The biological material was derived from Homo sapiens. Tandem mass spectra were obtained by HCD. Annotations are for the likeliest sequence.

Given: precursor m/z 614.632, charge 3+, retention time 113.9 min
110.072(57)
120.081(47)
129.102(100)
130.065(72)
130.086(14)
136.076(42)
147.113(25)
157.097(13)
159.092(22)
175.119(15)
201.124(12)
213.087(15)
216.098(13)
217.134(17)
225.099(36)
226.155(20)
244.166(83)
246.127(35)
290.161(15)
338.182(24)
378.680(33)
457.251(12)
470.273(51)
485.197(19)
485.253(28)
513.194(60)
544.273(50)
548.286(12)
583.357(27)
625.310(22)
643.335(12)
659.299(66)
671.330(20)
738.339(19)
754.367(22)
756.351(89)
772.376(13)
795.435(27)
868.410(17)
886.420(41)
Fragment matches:
ion	m/z
y1 +K	147.113
y2 +P	244.166
y6	544.273
y7 +N[Deamidated]	659.299
y8 +P	756.351
y8++	378.680
b2 +HS	225.099
b3 +I	338.182
b4 +F	485.253
b5 +W	671.330
b6 +T	772.376
b7 +N	886.420
y1-H2O	129.102
y1-NH3	130.086
y2-H2O	226.155
y8-H2O	738.339
b6-H2O	754.367
b7-H2O	868.410
a5	643.335
internal SI	201.124
internal PN[Deamidated]	213.087
internal TN	216.098
internal PN[Deamidated]GGGE	513.194
internal IFWT	548.286
imm. H	110.072
imm. F	120.081
imm. W	159.092
Likeliest peptide: HSIFWTNLSPN[Deamidated]GGGEPK (prob. 99%)
Theoretical neutral mass: 1840.8744 Da
Share of listed intensity explained: 72%
Backbone bonds with an ion: 11 of 16
Protein match: Superoxide dismutase [Mn], mitochondrial (SOD2, P04179)
Residues: 98-114
Precursor neutral mass: 1840.874 Da